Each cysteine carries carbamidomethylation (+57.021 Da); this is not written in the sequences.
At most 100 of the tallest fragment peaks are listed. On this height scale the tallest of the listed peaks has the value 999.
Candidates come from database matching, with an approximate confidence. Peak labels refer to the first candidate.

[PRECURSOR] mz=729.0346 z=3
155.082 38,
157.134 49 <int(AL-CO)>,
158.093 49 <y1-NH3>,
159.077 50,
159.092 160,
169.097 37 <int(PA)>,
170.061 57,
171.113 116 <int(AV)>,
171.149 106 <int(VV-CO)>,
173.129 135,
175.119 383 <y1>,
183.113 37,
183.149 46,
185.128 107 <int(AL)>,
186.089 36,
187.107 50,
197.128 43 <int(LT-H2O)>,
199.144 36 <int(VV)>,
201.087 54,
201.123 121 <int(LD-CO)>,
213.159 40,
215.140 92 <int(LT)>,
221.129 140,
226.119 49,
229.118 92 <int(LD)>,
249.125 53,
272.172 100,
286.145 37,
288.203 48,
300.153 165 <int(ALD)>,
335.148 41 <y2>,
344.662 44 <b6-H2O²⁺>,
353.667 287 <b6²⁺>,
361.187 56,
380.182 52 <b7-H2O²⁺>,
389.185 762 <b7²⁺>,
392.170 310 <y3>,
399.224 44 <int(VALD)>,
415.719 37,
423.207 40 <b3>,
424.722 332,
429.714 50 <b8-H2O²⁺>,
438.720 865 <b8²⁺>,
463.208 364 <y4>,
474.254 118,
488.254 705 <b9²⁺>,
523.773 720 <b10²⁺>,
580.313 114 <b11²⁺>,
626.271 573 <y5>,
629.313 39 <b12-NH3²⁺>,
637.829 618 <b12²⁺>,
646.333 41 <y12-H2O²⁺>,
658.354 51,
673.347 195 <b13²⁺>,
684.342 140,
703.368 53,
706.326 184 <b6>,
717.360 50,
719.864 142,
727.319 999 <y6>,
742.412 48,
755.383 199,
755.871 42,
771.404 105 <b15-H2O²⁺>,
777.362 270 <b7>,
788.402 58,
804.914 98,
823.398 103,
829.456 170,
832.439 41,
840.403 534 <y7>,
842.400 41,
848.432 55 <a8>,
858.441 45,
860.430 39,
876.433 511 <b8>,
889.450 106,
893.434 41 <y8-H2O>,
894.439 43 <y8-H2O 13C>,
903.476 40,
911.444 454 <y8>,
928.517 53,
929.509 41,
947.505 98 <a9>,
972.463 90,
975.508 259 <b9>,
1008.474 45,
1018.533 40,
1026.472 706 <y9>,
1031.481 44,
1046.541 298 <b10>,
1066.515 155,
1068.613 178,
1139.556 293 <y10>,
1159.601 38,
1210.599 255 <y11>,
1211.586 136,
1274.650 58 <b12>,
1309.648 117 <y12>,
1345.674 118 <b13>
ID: ERHPADAVVALDALTYAGCR, probability 98%
Chemical formula: C93H149N29O30S | Calculated monoisotopic mass: 2184.0746 Da | Error: +3.4 ppm | Matched intensity: 76% | Cleavages seen: 15 of 19 | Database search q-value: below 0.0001 | Neutral mass: 2184.082 Da

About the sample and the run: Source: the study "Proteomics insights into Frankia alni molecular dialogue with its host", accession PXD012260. The sample under study is from Frankia alni ACN14a. The sample: strain: ACN14a. The digestion used trypsin. Data acquired on Q Exactive.